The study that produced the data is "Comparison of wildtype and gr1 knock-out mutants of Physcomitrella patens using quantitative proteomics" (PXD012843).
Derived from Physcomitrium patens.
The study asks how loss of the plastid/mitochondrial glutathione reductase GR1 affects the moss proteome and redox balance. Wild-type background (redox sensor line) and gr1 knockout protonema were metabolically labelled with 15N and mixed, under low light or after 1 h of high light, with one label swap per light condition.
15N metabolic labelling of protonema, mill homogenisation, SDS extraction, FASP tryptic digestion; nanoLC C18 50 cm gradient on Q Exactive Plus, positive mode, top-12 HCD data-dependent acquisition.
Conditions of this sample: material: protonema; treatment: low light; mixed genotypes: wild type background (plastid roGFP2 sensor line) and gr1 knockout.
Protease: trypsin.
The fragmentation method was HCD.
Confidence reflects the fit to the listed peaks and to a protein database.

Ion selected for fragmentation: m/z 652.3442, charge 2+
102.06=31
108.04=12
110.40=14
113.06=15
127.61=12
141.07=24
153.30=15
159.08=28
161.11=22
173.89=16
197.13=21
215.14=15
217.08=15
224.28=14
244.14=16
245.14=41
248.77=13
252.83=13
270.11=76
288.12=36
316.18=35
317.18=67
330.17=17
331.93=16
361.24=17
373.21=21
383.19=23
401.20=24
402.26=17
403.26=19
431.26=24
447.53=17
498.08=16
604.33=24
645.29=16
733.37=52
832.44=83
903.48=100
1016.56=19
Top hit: ASELAVEDQTLK
Est. probability: 99%
Modified residues: none
Chemical formula: C55H94N14O22
Theoretical neutral mass: 1302.6667 Da
Precursor mass error: +5.5 ppm
Share of listed intensity explained: 59%
Bond coverage: 7 of 11
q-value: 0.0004
Taxon: Physcomitrium patens
Order taken from the database: A1-S2, D8-Q9, T10-K12
Fragment matches:
Imm-E	102.06
b2-H2O	141.07
b2	159.08
TL-H2O internal	197.13
TL internal	215.14
SE internal	217.08
b3-H2O	270.11
b3	288.12
SEL internal	330.17
y3	361.24
a4	373.21
b4-H2O	383.19
b4	401.20
y5	604.33
y6	733.37
y7	832.44
y8	903.48
y9	1016.56